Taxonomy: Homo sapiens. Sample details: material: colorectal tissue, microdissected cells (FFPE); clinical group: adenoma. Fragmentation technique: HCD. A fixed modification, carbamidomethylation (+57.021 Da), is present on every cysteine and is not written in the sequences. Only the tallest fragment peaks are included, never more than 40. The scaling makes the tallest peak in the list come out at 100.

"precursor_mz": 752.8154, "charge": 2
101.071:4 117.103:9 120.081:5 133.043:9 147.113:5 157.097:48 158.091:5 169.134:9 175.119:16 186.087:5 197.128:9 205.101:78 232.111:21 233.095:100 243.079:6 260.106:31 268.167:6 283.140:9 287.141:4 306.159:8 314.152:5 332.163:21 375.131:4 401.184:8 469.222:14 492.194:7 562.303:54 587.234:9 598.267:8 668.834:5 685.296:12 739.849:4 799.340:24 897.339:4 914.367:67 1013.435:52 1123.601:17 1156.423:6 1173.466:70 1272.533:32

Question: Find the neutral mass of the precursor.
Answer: 1503.616 Da, which is the difference m/z − 1.00728 multiplied by 2.

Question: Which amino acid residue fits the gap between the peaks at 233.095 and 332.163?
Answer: Measured gap 99.068 versus residue mass 99.068: a match to valine (V).

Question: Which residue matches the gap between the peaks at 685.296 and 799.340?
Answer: For a gap of 114.044, the match is asparagine (N), with residue mass 114.043.

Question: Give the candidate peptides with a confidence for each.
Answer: TMVCVDNSEYMR (99%)

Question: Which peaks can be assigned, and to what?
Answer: 175.119: y1 | 306.159: y2 | 469.222: y3 | 598.267: y4 | 685.296: y5 | 799.340: y6 | 914.367: y7 | 1013.435: y8 | 1173.466: y9 | 587.234: y9^2 | 1272.533: y10 | 233.095: b2 | 332.163: b3 | 492.194: b4 | 158.091: y1-NH3 | 897.339: y7-NH3 | 314.152: b3-H2O | 205.101: a2 | 232.111: internal-VC-CO | 260.106: internal-VC | 375.131: internal-CVD | 133.043: Imm-C(cam)